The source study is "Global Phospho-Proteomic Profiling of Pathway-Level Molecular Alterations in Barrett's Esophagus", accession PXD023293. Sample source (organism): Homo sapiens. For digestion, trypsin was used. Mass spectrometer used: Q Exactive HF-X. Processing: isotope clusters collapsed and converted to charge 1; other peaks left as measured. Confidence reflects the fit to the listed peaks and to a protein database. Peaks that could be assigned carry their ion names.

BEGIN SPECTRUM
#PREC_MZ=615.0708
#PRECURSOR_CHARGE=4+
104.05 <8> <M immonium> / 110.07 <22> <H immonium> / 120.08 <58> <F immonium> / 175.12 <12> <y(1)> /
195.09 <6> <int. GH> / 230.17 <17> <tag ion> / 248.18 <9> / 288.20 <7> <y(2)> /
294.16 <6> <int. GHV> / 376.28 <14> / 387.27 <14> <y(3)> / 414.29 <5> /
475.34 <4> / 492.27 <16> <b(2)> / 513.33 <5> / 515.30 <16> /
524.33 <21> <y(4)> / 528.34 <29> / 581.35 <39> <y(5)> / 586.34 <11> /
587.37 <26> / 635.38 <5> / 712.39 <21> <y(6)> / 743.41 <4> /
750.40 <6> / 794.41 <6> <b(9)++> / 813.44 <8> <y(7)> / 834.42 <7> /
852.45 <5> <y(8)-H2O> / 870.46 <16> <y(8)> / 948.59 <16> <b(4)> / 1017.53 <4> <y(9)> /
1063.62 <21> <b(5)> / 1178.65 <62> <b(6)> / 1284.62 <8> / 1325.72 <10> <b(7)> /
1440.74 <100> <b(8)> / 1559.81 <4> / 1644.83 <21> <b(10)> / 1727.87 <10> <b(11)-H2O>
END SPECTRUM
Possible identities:
1. [TMT6plex]-FDVK[TMT6plex]DDFDFGTMGHVIR (confidence 99%)
Chemical formula: C106[13C]8H171N25[15N]2O31S; Explained intensity: 77%; Bond coverage: 14 of 16; Organism: Homo sapiens; Observed mass: 2456.254 Da; Order not shown by the fragments: F1-D2, V3-K4